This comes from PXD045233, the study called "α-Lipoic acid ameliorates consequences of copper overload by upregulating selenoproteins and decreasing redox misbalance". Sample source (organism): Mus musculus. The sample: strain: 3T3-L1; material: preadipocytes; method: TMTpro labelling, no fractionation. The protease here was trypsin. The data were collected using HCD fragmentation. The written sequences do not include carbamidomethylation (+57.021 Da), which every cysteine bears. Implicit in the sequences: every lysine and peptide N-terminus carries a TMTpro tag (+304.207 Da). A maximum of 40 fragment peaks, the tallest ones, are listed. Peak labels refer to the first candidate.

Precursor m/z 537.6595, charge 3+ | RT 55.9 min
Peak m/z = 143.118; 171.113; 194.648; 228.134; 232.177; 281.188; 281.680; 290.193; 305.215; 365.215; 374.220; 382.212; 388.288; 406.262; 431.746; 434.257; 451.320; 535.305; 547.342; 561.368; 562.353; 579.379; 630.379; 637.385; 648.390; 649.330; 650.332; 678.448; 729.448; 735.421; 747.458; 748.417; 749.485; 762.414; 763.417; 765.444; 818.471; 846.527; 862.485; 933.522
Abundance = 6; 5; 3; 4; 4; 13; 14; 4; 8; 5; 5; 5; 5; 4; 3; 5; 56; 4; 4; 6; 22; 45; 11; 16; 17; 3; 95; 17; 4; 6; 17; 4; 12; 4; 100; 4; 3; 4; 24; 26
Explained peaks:
  451.32 y1 +K
  579.38 y2 +Q
  290.19 y2^2
  678.45 y3 +V
  749.49 y4 +A
  406.26 b1 +T
  535.31 b2 +E
  650.33 b3 +D
  763.42 b4 +I
  862.49 b5 +V
  933.52 b6 +A
  561.37 y2-H2O
  562.35 y2-NH3
  281.68 y2-NH3^2
  735.42 a4
  143.12 internal VA-CO
  171.11 internal VA
  228.13 internal VQ
  305.22 cleaved tag
Candidate peptides:
1. TEDIVAVQK - confident
Chemical formula: C59[13C]14H125N13[15N]4O22
Precursor error: +1.9 ppm
Bonds covered: 8 of 8
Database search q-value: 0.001
Protein: Neprilysin (Mme, Q61391)
Residues: 127-135
Observed mass: 1609.957 Da